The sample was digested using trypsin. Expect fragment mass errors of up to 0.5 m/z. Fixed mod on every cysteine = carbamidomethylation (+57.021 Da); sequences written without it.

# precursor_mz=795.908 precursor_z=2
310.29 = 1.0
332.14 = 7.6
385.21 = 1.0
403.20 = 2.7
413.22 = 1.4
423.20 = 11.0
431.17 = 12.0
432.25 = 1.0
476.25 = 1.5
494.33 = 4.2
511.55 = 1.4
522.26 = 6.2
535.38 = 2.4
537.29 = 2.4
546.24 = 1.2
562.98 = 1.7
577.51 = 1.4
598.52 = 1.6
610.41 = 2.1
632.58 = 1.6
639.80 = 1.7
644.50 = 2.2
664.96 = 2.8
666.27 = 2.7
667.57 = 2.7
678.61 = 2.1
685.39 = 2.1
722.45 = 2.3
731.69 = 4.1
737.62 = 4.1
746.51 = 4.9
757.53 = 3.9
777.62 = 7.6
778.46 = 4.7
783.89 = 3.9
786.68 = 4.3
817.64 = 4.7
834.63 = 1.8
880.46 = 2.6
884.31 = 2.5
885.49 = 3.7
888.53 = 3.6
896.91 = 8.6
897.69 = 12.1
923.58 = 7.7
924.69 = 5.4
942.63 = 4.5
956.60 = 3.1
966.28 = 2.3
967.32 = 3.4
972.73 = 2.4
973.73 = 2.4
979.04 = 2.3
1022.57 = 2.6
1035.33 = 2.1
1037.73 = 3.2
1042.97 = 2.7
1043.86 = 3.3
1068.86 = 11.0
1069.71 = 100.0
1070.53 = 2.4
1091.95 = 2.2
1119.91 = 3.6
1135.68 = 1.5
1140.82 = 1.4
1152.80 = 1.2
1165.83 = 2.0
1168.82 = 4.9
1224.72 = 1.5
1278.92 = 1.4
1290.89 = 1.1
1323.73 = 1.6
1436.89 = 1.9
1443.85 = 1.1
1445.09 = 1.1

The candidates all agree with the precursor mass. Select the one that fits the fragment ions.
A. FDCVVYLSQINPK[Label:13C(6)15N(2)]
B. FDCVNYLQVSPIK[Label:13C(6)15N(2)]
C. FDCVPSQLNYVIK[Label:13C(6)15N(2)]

The answer is FDCVPSQLNYVIK[Label:13C(6)15N(2)], option C. Matched b and y ion counts: 11 for A, 10 for B and 16 for C.

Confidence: high
Fragment annotation: y9 = 1069.71, b3 = 423.20, b4 = 522.26, y10 = 1168.82, a4 = 494.33, y6 = 757.53, y7 = 885.49, y11 2+ = 664.96, y9 13C = 1070.53, y8 = 972.73, y9 2+ = 535.38, y12 2+ = 722.45, y5 = 644.50